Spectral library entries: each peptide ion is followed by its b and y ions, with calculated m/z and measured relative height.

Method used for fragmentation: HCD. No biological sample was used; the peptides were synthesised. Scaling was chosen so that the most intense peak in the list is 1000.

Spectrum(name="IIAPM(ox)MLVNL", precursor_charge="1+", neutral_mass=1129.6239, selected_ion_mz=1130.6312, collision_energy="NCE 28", peaks=[(227.175,30,"b2"),(246.145,20,"y2"),(298.213,30,"b3"),(345.213,20,"y3"),(542.301,50,"b5"),(589.338,40,"y5"),(673.341,470,"b6"),(786.425,370,"b7"),(833.426,1000,"y7"),(885.494,350,"b8"),(904.463,250,"y8"),(999.537,110,"b9")])

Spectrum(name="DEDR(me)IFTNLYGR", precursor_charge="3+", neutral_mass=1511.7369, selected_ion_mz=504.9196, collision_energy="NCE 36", peaks=[(175.119,240,"y1"),(198.106,10,"y3(2+)"),(232.140,400,"y2"),(245.077,110,"b2"),(254.648,10,"y4(2+)"),(265.614,60,"b4(2+)"),(360.104,20,"b3"),(395.204,1000,"y3"),(446.214,20,"b7(2+)"),(508.288,500,"y4"),(530.221,430,"b4"),(559.777,10,"b9(2+)"),(577.327,70,"y9(2+)"),(622.331,460,"y5"),(634.841,210,"y10(2+)"),(643.305,360,"b5"),(699.362,20,"y11(2+)"),(723.378,300,"y6"),(790.373,220,"b6"),(870.447,50,"y7"),(891.421,80,"b7"),(1005.464,250,"b8")])

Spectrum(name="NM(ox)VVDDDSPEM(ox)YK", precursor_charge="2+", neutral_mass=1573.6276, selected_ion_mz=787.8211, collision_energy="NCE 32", peaks=[(147.113,20,"y1"),(262.086,1000,"b2"),(310.176,50,"y2"),(361.154,370,"b3"),(457.212,80,"y3"),(460.222,40,"b4"),(575.249,10,"b5"),(586.254,20,"y4"),(683.307,210,"y5"),(770.339,150,"y6"),(885.366,70,"y7"),(1000.393,90,"y8"),(1115.420,260,"y9"),(1214.488,240,"y10"),(1313.557,120,"y11")])